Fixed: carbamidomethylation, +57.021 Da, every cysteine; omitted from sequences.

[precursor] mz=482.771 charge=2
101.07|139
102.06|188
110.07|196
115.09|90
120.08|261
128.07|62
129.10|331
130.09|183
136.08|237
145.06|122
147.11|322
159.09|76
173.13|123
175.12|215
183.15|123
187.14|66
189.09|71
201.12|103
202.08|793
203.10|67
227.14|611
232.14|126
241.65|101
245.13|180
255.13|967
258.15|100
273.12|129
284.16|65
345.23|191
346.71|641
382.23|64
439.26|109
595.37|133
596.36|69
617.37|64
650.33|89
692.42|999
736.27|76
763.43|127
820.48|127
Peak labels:
  175.12 y1 +R
  232.14 y2 +G
  345.23 y3 +L
  595.37 y5 +LH
  692.42 y6 +P
  346.71 y6(2+)
  382.23 y7(2+) +A
  820.48 y8 +G
  439.26 y9(2+) +G
  145.06 b2 +SG
  202.08 b3 +G
  273.12 b4 +A
  245.13 a4
  110.07 immonium H
Assignment: SGGAPLHLGR (99%)
Chemical formula: C41H69N15O12
Calculated monoisotopic mass: 963.5250 Da
Intensity explained: 46%
From protein: G-protein coupled receptor 37-like 1 (GPR37L1, O60883)
Position in protein: 23-32
Organism: Homo sapiens
Neutral mass: 963.527 Da
Order taken from the database: L6-H7

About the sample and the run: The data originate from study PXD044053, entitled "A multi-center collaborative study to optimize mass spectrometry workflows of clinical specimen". The sample comes from Homo sapiens. The peptides result from digestion with trypsin. How were the ions fragmented? By HCD.